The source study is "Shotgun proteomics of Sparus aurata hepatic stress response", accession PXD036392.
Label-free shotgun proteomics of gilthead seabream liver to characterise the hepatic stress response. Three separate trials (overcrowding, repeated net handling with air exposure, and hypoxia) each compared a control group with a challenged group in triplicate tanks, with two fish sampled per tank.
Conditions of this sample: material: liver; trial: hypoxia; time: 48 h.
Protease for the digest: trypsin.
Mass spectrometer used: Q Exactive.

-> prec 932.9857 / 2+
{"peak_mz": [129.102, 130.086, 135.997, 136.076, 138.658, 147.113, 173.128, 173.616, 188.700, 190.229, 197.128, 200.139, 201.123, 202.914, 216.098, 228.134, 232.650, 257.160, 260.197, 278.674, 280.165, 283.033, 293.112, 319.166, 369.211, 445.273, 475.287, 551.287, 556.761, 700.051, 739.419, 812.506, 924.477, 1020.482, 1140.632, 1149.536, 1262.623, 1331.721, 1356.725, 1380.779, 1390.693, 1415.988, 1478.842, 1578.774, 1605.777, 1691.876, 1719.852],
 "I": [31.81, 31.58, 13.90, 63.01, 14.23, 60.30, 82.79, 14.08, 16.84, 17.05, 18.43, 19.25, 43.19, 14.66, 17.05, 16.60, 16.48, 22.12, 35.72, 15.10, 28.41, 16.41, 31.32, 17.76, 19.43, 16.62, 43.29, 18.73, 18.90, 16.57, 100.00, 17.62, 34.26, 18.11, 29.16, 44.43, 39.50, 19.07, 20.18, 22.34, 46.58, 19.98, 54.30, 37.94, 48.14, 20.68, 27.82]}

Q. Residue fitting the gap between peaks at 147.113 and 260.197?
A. Spacing 113.084 -> leucine or isoleucine (L/I), residue mass 113.084.

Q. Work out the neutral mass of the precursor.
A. That works out to 1863.957 Da: (m/z − 1.00728) × 2.

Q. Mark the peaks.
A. 129.102 -> y1-H2O, 130.086 -> y1-NH3, 136.076 -> imm Y, 147.113 -> y1, 173.128 -> a2, 201.123 -> b2, 216.098 -> int. QS, 260.197 -> y2, 293.112 -> int. YE, 475.287 -> y4, 924.477 -> parent-NH3^2, 1149.536 -> b9, 1262.623 -> b10, 1390.693 -> b11, 1605.777 -> b13

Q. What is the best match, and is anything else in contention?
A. {"SIYEEELRELQSQIK": 0.99}